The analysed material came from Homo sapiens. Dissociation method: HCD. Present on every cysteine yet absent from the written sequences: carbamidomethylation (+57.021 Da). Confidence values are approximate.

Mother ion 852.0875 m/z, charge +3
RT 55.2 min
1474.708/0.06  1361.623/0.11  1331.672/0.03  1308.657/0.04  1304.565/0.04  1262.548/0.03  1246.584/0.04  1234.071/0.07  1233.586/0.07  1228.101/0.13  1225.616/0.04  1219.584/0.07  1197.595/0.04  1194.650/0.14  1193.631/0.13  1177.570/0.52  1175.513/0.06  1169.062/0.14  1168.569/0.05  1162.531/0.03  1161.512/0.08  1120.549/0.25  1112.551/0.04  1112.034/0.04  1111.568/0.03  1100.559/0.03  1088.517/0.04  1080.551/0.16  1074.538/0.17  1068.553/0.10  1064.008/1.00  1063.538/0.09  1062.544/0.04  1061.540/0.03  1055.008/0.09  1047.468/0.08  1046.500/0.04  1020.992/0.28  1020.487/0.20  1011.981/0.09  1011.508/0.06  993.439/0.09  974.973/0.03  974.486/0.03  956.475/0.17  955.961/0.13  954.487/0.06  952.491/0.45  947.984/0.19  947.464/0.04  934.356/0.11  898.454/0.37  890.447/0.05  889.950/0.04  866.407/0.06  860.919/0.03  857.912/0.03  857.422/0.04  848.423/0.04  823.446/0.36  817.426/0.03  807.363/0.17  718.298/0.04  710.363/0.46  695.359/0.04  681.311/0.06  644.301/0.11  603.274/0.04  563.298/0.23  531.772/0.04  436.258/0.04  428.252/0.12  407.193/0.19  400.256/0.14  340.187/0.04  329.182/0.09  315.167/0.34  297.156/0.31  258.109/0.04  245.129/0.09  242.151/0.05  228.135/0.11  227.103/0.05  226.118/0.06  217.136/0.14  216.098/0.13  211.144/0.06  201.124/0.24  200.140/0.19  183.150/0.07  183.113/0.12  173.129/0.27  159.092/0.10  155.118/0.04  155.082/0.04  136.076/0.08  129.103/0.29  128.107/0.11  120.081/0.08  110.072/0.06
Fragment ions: 120.081 = immonium F, 173.129 = a2, 183.113 = b2-H2O, 200.140 = NL-CO internal, 201.124 = b2, 216.098 = TN internal, 217.136 = PF-CO internal, 228.135 = NL internal, 242.151 = LQ internal, 245.129 = PF internal, 258.109 = QE internal, 297.156 = b3-H2O, 315.167 = b3, 329.182 = TNL internal, 400.256 = a4, 407.193 = y4, 428.252 = b4, 531.772 = y9-H2O++, 563.298 = y5, 681.311 = b12++, 710.363 = y6, 823.446 = y7, 866.407 = b15++, 889.950 = y15-NH3++, 890.447 = y15-NH3++ M+1, 898.454 = y15++, 947.464 = y16-NH3++, 952.491 = y8, 955.961 = y16++, 1011.981 = y17-NH3++, 1020.487 = y17++, 1020.992 = y17++ M+1, 1055.008 = y18-H2O++, 1062.544 = y9-H2O, 1064.008 = y18++, 1074.538 = b18++, 1080.551 = y9, 1112.034 = y19-NH3++, 1120.549 = y19++, 1168.569 = y20-H2O++, 1169.062 = y20-NH3++, 1177.570 = y20++, 1193.631 = y10, 1219.584 = y21-NH3++, 1228.101 = y21++, 1246.584 = b11, 1308.657 = y11, 1361.623 = b12, 1474.708 = b13
Proposed peptides:
#1 VTNLSEDTRETDLQELFRPFGS - secure, 99%
Theoretical neutral mass: 2553.2347 Da
Precursor error: +2.3 ppm
Backbone bonds with an ion: 15 of 21
Species: Homo sapiens
Measured neutral mass: 2553.241 Da
Order taken from the database: T8-T11, P19-S22